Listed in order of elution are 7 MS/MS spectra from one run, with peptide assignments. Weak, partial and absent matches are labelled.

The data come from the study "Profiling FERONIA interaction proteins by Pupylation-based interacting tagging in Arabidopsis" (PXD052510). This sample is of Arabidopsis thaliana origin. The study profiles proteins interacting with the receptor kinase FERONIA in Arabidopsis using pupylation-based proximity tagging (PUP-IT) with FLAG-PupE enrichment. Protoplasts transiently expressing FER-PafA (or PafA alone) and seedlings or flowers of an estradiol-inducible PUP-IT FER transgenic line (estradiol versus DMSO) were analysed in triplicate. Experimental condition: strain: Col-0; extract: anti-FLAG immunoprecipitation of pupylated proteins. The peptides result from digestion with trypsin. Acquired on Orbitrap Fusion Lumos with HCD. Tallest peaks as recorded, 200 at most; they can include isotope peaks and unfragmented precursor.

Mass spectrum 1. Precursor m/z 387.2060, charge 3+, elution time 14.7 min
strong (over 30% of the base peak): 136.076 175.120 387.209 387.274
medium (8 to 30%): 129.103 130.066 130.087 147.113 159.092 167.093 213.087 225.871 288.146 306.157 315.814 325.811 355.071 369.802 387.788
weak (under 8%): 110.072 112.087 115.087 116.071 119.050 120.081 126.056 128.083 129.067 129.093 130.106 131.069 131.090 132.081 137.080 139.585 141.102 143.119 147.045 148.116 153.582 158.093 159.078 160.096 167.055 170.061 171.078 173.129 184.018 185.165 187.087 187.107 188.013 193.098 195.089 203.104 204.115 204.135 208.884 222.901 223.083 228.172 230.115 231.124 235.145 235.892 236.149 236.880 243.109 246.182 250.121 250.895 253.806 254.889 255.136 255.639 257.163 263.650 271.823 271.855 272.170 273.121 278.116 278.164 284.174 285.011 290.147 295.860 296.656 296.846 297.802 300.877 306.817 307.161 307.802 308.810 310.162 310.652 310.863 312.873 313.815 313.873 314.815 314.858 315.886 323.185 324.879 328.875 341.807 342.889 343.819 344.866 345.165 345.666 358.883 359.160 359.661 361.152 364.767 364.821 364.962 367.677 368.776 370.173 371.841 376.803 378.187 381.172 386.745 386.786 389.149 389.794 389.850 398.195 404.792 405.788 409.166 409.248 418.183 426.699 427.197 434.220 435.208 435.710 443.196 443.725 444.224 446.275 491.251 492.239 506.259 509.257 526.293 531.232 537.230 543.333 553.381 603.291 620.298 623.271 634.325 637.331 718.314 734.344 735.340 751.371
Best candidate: KH[Carbamidomethyl]WQNYVK (confidence 0.55); alternatively K[Carbamidomethyl]HWQNYVK (confidence 0.10); alternatively [Carbamidomethyl]-KHWQNYVK (confidence 0.05)
Annotated peaks (first sequence): 387.209: precursor³⁺, 136.076: Y immonium, 306.157: b2-NH3, 159.092: W immonium, 129.103: y1-H2O, 130.087: y1-NH3, 147.113: y1, 246.182: y2, 110.072: H immonium, 323.185: b2, 255.136: b3²⁺, 307.161: b2-NH3 M+1, 492.239: b3-NH3, 409.248: y3, 620.298: b4-NH3, 751.371: b5, 367.677: b5-NH3²⁺, 734.344: b5-NH3, 637.331: b4, 137.080: Y immonium M+1, 160.096: W immonium M+1, 310.162: b4-H2O²⁺, 509.257: b3, 310.652: b4-NH3²⁺, 228.172: y2-H2O, 634.325: y5-NH3, 255.639: b3²⁺ M+1, 153.582: b2-NH3²⁺, 491.251: b3-H2O, 623.271: internal-H[Carbamidomethyl]WQN, 506.259: y4-NH3, 131.090: y1-NH3 M+1, 130.106: y1-H2O M+1, 148.116: y1 M+1

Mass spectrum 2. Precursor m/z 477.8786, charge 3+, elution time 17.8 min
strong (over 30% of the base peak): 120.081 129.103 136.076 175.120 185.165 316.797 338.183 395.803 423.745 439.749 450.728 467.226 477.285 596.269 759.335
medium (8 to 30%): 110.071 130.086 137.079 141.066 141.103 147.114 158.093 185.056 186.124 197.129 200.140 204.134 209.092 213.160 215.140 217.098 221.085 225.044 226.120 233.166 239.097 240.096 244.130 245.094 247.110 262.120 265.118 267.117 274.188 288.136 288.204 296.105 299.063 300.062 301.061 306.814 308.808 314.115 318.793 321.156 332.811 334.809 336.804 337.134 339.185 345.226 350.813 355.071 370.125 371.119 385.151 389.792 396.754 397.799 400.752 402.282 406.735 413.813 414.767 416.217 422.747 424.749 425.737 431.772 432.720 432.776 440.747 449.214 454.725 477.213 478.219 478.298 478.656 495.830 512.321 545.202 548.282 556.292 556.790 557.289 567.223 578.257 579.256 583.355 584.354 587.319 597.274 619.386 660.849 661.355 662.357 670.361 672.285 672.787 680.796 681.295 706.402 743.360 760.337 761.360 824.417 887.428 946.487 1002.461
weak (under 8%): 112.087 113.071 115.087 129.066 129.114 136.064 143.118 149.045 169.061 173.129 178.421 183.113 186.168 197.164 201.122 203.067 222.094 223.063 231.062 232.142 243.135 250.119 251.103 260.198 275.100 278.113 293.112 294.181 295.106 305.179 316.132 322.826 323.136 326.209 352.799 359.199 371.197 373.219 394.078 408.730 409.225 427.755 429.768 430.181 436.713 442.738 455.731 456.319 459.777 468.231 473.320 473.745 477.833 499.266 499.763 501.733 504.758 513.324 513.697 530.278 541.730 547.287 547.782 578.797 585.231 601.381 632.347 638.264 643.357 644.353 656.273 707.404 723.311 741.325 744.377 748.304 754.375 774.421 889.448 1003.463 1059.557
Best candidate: AN[Ammonia-loss]FNDKYEEYR (confidence 0.35); alternatively ANFN[Ammonia-loss]DKYEEYR (confidence 0.35)
Annotated peaks (first sequence): 136.076: Y immonium, 759.335: y5, 338.183: y2, 596.269: y4, 175.120: y1, 120.081: F immonium, 467.226: y3, 760.337: y5 M+1, 578.257: y4-H2O, 158.093: y1-NH3, 597.274: y4 M+1, 672.285: y10-NH3²⁺, 339.185: y2 M+1, 449.214: y3-H2O, 288.136: a3, 1002.461: y7, 887.428: y6, 680.796: y10²⁺, 681.295: y10²⁺ M+1, 672.787: y10-NH3²⁺ M+1, 141.066: a2, 321.156: y2-NH3, 545.202: b5, 137.079: Y immonium M+1, 579.256: y4-H2O M+1, 501.733: y7²⁺, 468.231: y3 M+1, 741.325: y5-H2O, 112.087: R-NH3 immonium, 316.132: b3, 1003.463: y7 M+1, 656.273: b6-NH3, 169.061: b2, 129.114: R immonium

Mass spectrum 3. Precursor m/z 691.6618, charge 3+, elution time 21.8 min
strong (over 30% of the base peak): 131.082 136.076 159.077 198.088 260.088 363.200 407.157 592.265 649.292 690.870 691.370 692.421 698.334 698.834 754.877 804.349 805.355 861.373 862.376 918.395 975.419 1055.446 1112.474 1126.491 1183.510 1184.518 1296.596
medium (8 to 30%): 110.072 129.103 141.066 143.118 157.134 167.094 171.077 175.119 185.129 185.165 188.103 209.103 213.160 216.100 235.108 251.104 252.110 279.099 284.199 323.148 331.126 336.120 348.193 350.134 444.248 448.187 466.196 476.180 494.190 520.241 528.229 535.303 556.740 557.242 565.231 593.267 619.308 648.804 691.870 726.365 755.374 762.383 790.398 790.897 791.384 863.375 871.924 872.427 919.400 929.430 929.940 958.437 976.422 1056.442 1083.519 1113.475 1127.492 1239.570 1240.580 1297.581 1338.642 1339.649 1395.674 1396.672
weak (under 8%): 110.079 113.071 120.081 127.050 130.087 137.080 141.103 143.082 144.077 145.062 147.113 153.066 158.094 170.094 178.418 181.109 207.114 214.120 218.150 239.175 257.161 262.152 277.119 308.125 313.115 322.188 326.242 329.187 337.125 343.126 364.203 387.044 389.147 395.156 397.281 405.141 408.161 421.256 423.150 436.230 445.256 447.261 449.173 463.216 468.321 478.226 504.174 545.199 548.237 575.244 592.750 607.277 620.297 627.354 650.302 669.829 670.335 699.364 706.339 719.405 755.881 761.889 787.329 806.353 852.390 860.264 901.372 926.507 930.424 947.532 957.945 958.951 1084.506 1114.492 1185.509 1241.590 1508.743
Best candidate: ASGDYAIVIAH[Carbamidomethyl]NPDNDTSR (confidence 0.65); alternatively ASGDYAIVIAHNPDND[Carbamidomethyl]TSR (confidence 0.05)
Annotated peaks (first sequence): 804.349: y7, 1183.510: y10, 918.395: y8, 136.076: Y immonium, 1112.474: y9, 592.265: y5, 363.200: y3, 159.077: b2, 1296.596: y11, 1184.518: y10 M+1, 131.082: a2, 754.877: y13²⁺, 698.834: y12²⁺ M+1, 698.334: y12²⁺, 805.355: y7 M+1, 407.157: internal-GDYA, 198.088: b3-H2O, 260.088: internal-SGD, 331.126: b4, 175.119: y1, 494.190: b5, 790.398: y14²⁺, 755.374: y13²⁺ M+1, 110.072: H immonium, 336.120: internal-GDY, 1113.475: y9 M+1, 919.400: y8 M+1, 556.740: y9²⁺, 790.897: y14²⁺ M+1, 284.199: internal-AIV, 476.180: b5-H2O, 648.804: y11²⁺, 1395.674: y12, 216.100: b3, 235.108: internal-YA, 871.924: y15²⁺, 593.267: y5 M+1, 213.160: internal-IV, 348.193: internal-YAI, 185.129: internal-AI, 185.165: internal-IV-CO, 279.099: internal-DY, 466.196: a5, 141.066: b2-H2O, 157.134: internal-AI-CO, 929.430: y16²⁺, 1396.672: y12 M+1, 350.134: internal-DYA, 557.242: y9²⁺ M+1, 565.231: b6, 251.104: internal-DY-CO, 872.427: y15²⁺ M+1, 188.103: a3, 957.945: y17²⁺, 447.261: internal-YAIV, 755.881: y13²⁺ M+2, 207.114: internal-YA-CO, 901.372: y8-NH3, 463.216: internal-DYAI, 787.329: y7-NH3, 575.244: y5-NH3, 145.062: internal-SG, 423.150: internal-SGDY, 478.226: y4, 1508.743: y13, 313.115: b4-H2O, 337.125: internal-GDY M+1, 408.161: internal-GDYA M+1, 806.353: y7 M+2, 364.203: y3 M+1, 158.094: y1-NH3, 397.281: internal-AIVI, 127.050: internal-SG-H2O, 326.242: internal-IVI, 262.152: y2, 137.080: Y immonium M+1

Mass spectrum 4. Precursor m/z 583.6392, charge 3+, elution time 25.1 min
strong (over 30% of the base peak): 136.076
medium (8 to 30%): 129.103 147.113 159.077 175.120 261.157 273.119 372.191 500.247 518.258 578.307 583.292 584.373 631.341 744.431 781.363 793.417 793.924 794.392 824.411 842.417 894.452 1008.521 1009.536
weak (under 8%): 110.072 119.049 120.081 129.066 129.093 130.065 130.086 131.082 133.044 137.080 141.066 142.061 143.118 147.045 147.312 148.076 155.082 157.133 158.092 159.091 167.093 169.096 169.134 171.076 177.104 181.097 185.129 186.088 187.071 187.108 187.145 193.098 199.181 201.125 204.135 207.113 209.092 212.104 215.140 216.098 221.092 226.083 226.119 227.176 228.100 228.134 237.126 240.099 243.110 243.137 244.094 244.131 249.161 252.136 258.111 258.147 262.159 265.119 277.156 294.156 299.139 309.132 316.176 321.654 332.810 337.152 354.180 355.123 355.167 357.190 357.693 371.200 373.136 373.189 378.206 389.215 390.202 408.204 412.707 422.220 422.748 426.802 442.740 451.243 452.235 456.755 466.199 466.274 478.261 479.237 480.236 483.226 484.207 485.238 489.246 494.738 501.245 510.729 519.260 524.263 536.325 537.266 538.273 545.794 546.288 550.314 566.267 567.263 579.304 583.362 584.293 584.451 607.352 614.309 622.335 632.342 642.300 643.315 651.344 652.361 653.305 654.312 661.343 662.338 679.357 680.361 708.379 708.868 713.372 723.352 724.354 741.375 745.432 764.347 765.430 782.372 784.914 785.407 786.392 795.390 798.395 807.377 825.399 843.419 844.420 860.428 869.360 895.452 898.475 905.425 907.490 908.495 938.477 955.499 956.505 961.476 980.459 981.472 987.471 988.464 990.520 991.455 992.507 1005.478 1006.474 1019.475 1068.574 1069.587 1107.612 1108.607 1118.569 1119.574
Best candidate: YGLNH[Carbamidomethyl]VTYLIEQNK (confidence 0.90)
Calculated monoisotopic mass: 1747.8893 Da; Order taken from the database: L3-N4
Annotated peaks: 136.076: Y immonium, 631.341: y5, 518.258: y4, 129.103: y1-H2O, 261.157: y2, 842.417: b7, 793.924: y13²⁺ M+1, 744.431: y6, 500.247: y4-H2O, 372.191: y3-NH3, 824.411: b7-H2O, 793.417: y13²⁺, 147.113: y1, 389.215: y3, 193.098: a2, 843.419: b7 M+1, 1005.478: b8, 137.080: Y immonium M+1, 221.092: b2, 632.342: y5 M+1, 907.490: y7, 1006.474: b8 M+1, 642.300: b5, 1118.569: b9, 723.352: b6-H2O, 479.237: internal-GLNH[Carbamidomethyl], 244.131: y2-NH3, 1107.612: y9, 825.399: b7-NH3, 240.099: internal-EQ-H2O, 130.086: y1-NH3, 519.260: y4 M+1, 745.432: y6 M+1, 131.082: y2²⁺, 741.375: b6, 258.111: internal-EQ, 249.161: internal-YL-CO, 908.495: y7 M+1, 724.354: b6-H2O M+1, 201.125: internal-VT, 485.238: internal-IEQN, 987.471: b8-H2O, 309.132: internal-NH[Carbamidomethyl], 480.236: internal-GLNH[Carbamidomethyl] M+1, 651.344: y10²⁺, 199.181: internal-LI-CO, 501.245: y4-H2O M+1, 265.119: internal-TY, 1119.574: b9 M+1, 321.654: b5²⁺, 614.309: y5-NH3, 713.372: a6, 784.914: y13-NH3²⁺, 294.156: internal-H[Carbamidomethyl]V, 844.420: b7 M+2, 277.156: internal-YL, 1108.607: y9 M+1, 110.072: H immonium, 243.110: internal-QN, 237.126: internal-TY-CO, 412.707: b7-H2O²⁺, 990.520: y8-H2O, 262.159: y2 M+1, 378.206: internal-TYL, 545.794: y9-NH3²⁺, 316.176: y5²⁺, 227.176: internal-LI, 228.134: internal-LN

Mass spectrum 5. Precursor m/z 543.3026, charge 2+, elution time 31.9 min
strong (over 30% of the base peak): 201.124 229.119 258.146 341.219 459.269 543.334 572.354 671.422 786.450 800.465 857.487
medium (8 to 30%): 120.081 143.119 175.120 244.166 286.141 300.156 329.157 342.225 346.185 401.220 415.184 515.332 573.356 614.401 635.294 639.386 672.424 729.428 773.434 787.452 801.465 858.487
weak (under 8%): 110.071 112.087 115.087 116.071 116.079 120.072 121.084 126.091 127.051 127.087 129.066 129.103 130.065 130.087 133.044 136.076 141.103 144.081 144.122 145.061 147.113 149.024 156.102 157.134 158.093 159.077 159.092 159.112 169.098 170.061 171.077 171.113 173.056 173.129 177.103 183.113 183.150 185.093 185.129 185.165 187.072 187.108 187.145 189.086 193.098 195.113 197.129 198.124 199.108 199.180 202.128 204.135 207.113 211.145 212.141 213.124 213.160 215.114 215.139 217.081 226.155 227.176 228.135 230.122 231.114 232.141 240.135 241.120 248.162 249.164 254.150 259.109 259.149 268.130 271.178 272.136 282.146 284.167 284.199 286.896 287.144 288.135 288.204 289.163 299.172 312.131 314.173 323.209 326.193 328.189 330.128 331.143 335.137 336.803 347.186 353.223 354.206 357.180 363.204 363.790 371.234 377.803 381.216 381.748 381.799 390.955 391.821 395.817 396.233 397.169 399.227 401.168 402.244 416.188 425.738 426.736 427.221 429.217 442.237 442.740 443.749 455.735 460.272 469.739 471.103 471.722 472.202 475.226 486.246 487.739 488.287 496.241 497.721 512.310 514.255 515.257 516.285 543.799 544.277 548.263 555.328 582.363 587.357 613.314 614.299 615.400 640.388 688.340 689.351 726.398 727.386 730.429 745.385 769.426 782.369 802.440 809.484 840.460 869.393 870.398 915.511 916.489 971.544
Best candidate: no confident match

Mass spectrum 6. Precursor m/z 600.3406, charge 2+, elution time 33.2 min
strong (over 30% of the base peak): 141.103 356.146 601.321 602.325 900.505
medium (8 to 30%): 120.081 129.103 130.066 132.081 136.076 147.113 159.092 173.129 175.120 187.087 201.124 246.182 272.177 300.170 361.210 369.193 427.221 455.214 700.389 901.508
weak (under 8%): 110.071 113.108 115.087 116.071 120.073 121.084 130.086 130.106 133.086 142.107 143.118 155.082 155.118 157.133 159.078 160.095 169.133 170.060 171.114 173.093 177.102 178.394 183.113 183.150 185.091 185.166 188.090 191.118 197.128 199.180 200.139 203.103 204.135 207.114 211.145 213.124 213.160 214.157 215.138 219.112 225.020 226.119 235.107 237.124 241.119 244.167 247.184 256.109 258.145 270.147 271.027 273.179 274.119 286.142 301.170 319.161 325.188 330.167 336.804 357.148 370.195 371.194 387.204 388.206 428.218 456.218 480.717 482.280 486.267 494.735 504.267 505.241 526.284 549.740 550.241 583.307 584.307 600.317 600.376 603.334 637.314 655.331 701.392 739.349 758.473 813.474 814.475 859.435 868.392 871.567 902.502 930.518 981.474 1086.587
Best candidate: LWSLVPE[Methyl]DVK (confidence 0.90)
Calculated monoisotopic mass: 1198.6598 Da; Order taken from the database: V5-P6
Annotated peaks: 900.505: y8, 356.146: internal-PE[Methyl]D, 272.177: a2, 901.508: y8 M+1, 455.214: internal-VPE[Methyl]D, 159.092: W immonium, 300.170: b2, 700.389: y6, 246.182: y2, 129.103: y1-H2O, 369.193: b3-H2O, 147.113: y1, 361.210: y3, 813.474: y7, 387.204: b3, 273.179: a2 M+1, 357.148: internal-PE[Methyl]D M+1, 583.307: y5-H2O, 456.218: internal-VPE[Methyl]D M+1, 701.392: y6 M+1, 814.475: y7 M+1, 130.086: y1-NH3, 504.267: y4, 584.307: y5-H2O M+1, 301.170: b2 M+1, 1086.587: y9, 482.280: b4-H2O, 388.206: b3 M+1, 160.095: W immonium M+1, 370.195: b3-H2O M+1, 247.184: y2 M+1, 130.106: y1-H2O M+1

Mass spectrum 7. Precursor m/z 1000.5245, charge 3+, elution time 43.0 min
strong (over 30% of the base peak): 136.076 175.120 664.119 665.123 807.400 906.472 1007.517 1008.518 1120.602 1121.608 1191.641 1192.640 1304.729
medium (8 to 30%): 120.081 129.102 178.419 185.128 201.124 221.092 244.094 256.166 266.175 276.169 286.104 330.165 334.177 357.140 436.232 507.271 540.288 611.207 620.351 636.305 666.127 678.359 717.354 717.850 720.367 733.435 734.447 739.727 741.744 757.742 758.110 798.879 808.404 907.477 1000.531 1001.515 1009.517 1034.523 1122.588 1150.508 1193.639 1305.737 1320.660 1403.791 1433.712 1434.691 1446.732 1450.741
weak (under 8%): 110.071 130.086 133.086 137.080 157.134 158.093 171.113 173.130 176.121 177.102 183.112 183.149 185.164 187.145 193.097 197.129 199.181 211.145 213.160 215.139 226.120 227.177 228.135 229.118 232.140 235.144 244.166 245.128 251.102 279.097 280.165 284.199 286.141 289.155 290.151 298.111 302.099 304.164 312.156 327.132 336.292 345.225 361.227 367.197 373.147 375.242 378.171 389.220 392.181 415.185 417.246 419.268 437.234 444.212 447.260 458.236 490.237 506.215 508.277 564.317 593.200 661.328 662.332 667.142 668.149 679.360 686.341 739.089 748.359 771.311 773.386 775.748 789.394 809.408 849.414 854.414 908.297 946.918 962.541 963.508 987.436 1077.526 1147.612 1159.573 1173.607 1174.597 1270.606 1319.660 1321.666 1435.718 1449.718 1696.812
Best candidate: YGLLD[Carbamidomethyl]ESQNKLDYVLALTVENFLER (confidence 0.35); alternatively YGLLDE[Carbamidomethyl]SQNKLDYVLALTVENFLER (confidence 0.25); alternatively YGLLDESQNKLD[Carbamidomethyl]YVLALTVENFLER (confidence 0.10)
Annotated peaks (first sequence): 1007.517: y8, 1191.641: y10, 1120.602: y9, 1192.640: y10 M+1, 906.472: y7, 807.400: y6, 1008.518: y8 M+1, 136.076: Y immonium, 1304.729: y11, 1121.608: y9 M+1, 175.120: y1, 1305.737: y11 M+1, 334.177: b3, 678.359: y5, 120.081: F immonium, 907.477: y7 M+1, 808.404: y6 M+1, 717.354: b12²⁺, 1433.712: b12, 221.092: b2, 185.128: internal-LA, 1009.517: y8 M+2, 1193.639: y10 M+2, 330.165: internal-TVE, 717.850: b12²⁺ M+1, 1403.791: y12, 798.879: b13²⁺, 244.094: internal-EN, 201.124: internal-TV, 157.134: internal-LA-CO, 748.359: b6, 809.408: y6 M+2, 229.118: internal-LD, 304.164: y2, 215.139: internal-LT, 419.268: a4, 679.360: y5 M+1, 286.141: internal-LD[Carbamidomethyl], 447.260: b4, 173.130: internal-TV-CO, 284.199: internal-GLL, 279.097: internal-DY, 392.181: internal-LDY, 789.394: y6-H2O, 564.317: y4, 661.328: y5-NH3, 302.099: internal-D[Carbamidomethyl]E, 183.112: internal-TV-H2O, 417.246: y3, 213.160: internal-VL, 415.185: internal-LD[Carbamidomethyl]E, 187.145: internal-LT-CO, 444.212: internal-TVEN, 458.236: internal-SQNK, 227.177: internal-LL, 312.156: internal-TVE-H2O, 251.102: internal-DY-CO, 185.164: internal-VL-CO, 176.121: y1 M+1, 158.093: y1-NH3, 197.129: internal-LT-H2O, 199.181: internal-LL-CO, 193.097: a2, 171.113: internal-GL, 137.080: Y immonium M+1